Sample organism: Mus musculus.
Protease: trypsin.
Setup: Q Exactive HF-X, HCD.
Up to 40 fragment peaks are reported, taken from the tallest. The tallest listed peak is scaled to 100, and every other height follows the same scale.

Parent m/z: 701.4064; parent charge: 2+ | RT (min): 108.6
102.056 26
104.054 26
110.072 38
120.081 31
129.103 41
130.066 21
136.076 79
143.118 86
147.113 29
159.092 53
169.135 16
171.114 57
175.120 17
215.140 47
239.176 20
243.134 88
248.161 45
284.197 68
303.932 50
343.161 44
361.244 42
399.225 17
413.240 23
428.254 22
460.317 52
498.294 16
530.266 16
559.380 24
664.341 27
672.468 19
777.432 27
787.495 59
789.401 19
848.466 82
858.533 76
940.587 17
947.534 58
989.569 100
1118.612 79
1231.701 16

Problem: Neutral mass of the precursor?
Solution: First m/z − 1.00728, then × 2: 1400.798 Da.

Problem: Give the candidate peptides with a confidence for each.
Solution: GIIEMADLVVITK
How sure: very high, 99%

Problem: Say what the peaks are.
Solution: imm E (102.056), imm M (104.054), y1-H2O (129.103), a2 (143.118), y1 (147.113), b2 (171.114), int(IT) (215.140), int(IE) (243.134), y2 (248.161), b3 (284.197), y3 (361.244), int(ADLV) (399.225), b4 (413.240), y4 (460.317), y5 (559.380), y6 (672.468), y7 (787.495), y8 (858.533), y9 (989.569), y10 (1118.612), y11 (1231.701)
Probably mixed in: LDNLVAIFDINR (2+, m/z 701.89): y1 (175.120), b3 (343.161), y5 (664.341), y6 (777.432), y7 (848.466), y8 (947.534)